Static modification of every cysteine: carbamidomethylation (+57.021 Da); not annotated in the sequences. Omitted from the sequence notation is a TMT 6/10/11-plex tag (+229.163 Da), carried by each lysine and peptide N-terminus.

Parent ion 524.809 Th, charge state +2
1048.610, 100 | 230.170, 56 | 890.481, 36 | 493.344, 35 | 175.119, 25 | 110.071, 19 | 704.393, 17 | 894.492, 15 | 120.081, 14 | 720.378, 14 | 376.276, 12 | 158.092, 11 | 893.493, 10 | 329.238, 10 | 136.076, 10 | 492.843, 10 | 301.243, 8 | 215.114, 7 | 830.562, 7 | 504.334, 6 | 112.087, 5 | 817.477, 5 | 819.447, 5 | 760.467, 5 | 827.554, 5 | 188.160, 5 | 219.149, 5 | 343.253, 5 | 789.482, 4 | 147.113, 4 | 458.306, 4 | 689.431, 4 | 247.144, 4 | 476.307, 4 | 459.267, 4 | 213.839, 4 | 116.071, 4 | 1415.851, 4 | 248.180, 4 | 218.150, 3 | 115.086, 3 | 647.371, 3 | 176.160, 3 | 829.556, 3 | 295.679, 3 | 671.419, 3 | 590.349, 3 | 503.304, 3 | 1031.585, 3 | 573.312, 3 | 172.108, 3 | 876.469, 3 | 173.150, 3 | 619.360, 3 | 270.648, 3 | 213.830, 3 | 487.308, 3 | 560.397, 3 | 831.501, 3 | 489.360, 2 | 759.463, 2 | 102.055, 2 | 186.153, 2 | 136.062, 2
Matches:
1. VFNGGLGR	99%
Mods: only the fixed ones; Molecular formula: C44[13C]4H78N13[15N]O12; Cleavages seen: 7 of 7; From protein: Signal-transducing adaptor protein 2 (STAP2, Q9UGK3); Position in protein: 361-368; Neutral mass: 1047.603 Da; Order not fixed by the main ion series: none
Matched peaks: 112.087 is immonium R-NH3, 120.081 is immonium F, 158.092 is y1-NH3, 175.119 is y1, 215.114 is y2-NH3, 230.170 is cleaved tag, 301.243 is a1, 329.238 is b1, 459.267 is y5, 476.307 is b2, 573.312 is y6, 590.349 is b3, 647.371 is b4, 704.393 is b5, 720.378 is y7, 789.482 is a6, 817.477 is b6, 1048.610 is precursor

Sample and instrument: The sample material stems from Homo sapiens. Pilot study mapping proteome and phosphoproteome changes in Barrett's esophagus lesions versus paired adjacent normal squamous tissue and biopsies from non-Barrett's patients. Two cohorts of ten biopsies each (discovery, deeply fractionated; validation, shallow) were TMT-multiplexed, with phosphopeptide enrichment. Recorded for this sample: material: esophageal biopsy; multiplexed: Barrett's esophagus, paired adjacent normal and non-Barrett's control biopsies. Proteolytic enzyme: trypsin. Note that the instrument was Q Exactive HF-X. The software merged each recognised isotope cluster into one peak at charge 1.